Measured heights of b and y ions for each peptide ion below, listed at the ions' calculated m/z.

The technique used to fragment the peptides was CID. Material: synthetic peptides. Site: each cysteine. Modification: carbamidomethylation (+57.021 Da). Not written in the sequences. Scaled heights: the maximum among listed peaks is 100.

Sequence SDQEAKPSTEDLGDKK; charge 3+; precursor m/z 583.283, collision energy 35
203.066	15	b2
275.208	47	y2
280.674	9	y5^2
330.153	2	b6^2
331.125	12	b3
338.187	10	y6^2
390.235	10	y3
402.709	6	y7^2
422.196	2	b8^2
447.256	43	y4
453.232	10	y8^2
460.167	27	b4
472.720	3	b9^2
531.205	27	b5
537.241	6	b10^2
545.275	68	y10^2
560.340	34	y5
594.754	13	b11^2
609.322	32	y11^2
644.841	100	y12^2
651.296	11	b12^2
659.299	10	b6
675.367	28	y6
709.362	100	y13^2
737.321	35	b14^2
756.352	10	b7
773.391	71	y14^2
801.368	13	b15^2
804.410	11	y7
830.905	3	y15^2
843.384	6	b8
905.457	5	y8
944.432	7	b9
992.490	4	y9
1073.475	5	b10
1089.542	14	y10
1188.501	10	b11
1301.586	1	b12
1358.607	1	b13
1473.634	1	b14

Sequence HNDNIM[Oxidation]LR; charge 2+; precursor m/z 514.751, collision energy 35
175.119	4	y1
241.093	1	b4^2
252.109	42	b2
288.203	5	y2
367.136	15	b3
371.153	6	b6^2
389.200	1	y6^2
435.238	10	y3
446.221	6	y7^2
481.179	6	b4
548.323	6	y4
594.263	8	b5
662.365	31	y5
741.298	10	b6
777.392	76	y6
854.383	9	b7
891.435	100	y7

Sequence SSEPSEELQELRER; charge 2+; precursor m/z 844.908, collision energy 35
304.114	2	b3
304.162	2	y2
401.167	1	b4
460.263	2	y3
472.270	6	y7^2
488.199	1	b5
536.791	10	y8^2
573.347	9	y4
601.312	2	y9^2
617.241	1	b6
644.828	1	y10^2
693.331	100	b12^2
693.355	100	y11^2
702.389	1	y5
746.284	2	b7
757.852	3	b13^2
757.876	3	y12^2
801.392	7	y13^2
830.448	8	y6
859.368	1	b8
943.532	5	y7
987.427	1	b9
1072.575	2	y8
1116.469	2	b10
1201.617	1	y9
1229.553	2	b11
1288.649	1	y10
1385.654	3	b12
1385.702	3	y11
1514.697	9	b13
1514.745	9	y12